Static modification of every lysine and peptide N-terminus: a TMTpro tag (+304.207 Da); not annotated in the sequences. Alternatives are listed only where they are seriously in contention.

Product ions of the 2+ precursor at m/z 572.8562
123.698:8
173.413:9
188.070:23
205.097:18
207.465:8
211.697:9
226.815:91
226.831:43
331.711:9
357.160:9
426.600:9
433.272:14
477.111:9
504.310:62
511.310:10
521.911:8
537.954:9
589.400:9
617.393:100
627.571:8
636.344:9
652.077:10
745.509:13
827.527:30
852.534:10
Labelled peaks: 205.097: y1+ +W, 433.272: b1+ +Q, 504.310: b2+ +A, 617.393: b3+ +L, 827.527: b5+ +PL, 589.400: a3+
Peptide candidates: {"QALPLLW": 0.98}
Mods: only the fixed ones
Chemical formula: C50[13C]7H90N10[15N]2O12
Monoisotopic mass: 1143.6977 Da
Error: +0.2 ppm
Explained intensity: 43%
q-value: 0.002
Protein's organism: Bdellovibrio bacteriovorus
Observed mass: 1143.698 Da

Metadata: Proteins were cut into peptides with trypsin. Which instrument? Orbitrap Fusion Lumos.